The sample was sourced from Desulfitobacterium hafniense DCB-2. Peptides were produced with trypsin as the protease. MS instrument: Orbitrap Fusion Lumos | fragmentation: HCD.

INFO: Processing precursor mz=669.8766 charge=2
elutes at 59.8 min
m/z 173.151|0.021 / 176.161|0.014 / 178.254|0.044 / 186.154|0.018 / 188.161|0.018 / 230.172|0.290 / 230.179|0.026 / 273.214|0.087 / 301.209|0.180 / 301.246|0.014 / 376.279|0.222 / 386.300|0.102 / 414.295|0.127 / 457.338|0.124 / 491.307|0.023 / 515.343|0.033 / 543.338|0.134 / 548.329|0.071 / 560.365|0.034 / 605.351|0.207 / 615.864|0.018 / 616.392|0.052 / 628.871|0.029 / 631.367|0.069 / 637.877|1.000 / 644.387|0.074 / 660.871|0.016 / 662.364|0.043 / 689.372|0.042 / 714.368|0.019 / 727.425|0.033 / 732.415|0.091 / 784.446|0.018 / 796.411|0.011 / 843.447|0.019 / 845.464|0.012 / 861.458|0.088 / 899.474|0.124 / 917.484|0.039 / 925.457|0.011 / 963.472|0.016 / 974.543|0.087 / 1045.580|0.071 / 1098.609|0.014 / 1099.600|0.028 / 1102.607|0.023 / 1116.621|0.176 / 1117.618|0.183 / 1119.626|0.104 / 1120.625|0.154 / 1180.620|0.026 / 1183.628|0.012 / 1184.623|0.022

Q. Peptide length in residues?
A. Residues: 8.

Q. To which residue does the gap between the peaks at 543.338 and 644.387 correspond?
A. gap=101.049; residue=threonine (T); residue mass=101.048

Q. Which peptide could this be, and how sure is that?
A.
* [+229.1629]-AIETM[+15.9949]GDK[+229.1629], 99%

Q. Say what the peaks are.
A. 376.28: y(1) +K[+229.1629] | 491.31: y(2) +D | 548.33: y(3) +G | 796.41: y(5) +TM[+15.9949] | 925.46: y(6) +E | 301.21: b(1) +[+229.1629]-A | 414.30: b(2) +I | 543.34: b(3) +E | 644.39: b(4) +T | 963.47: b(7) +M[+15.9949]GD | 631.37: y(4)-CH4SO | 732.42: y(5)-CH4SO | 861.46: y(6)-CH4SO | 974.54: y(7)-CH4SO | 727.43: b(5)-CH4SO | 784.45: b(6)-CH4SO | 899.47: b(7)-CH4SO | 273.21: a(1) | 386.30: a(2) | 515.34: a(3) | 616.39: a(4) | 637.88: prec-CH4SO++ | 660.87: prec-H2O++ | 230.17: cleaved tag